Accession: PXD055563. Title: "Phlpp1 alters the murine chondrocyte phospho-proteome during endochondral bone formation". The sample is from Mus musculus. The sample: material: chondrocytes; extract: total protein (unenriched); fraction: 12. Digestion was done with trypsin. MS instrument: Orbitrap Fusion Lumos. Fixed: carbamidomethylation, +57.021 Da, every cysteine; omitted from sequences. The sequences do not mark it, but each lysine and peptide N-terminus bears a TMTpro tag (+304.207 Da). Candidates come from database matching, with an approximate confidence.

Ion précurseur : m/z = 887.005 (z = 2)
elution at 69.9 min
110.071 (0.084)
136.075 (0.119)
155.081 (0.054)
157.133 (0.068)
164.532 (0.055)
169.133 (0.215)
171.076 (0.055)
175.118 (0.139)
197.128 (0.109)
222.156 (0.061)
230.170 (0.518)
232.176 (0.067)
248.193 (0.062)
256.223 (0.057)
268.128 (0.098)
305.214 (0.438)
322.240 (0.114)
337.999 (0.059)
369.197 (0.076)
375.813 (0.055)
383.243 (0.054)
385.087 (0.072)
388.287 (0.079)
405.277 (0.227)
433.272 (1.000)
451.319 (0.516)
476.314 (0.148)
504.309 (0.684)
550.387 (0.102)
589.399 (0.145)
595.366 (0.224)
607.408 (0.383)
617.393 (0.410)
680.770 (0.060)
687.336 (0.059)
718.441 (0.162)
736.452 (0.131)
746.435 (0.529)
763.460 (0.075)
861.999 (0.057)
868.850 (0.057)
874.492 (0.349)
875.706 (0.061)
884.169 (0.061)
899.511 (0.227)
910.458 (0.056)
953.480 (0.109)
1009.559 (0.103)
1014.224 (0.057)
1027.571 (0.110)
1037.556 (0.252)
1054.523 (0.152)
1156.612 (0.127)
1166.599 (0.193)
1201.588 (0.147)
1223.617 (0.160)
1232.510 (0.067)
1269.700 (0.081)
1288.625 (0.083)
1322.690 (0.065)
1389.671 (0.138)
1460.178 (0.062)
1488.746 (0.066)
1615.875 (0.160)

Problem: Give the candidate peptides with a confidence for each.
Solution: QALEQYEGVK (very high)

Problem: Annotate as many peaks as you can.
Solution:
451.32 y1
550.39 y2
607.41 y3
736.45 y4
899.51 y5
1027.57 y6
1156.61 y7
1269.70 y8
433.27 b1
504.31 b2
617.39 b3
746.44 b4
874.49 b5
1037.56 b6
1166.60 b7
1223.62 b8
1322.69 b9
718.44 y4-H2O
1009.56 y6-H2O
405.28 a1
476.31 a2
589.40 a3
136.08 Y immonium
305.21 tag ion

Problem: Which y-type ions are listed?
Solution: y1, y2, y3, y4, y5, y6, y7 and y8.

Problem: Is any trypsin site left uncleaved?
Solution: Zero.

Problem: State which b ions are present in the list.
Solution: b1, b2, b3, b4, b5, b6, b7, b8 and b9.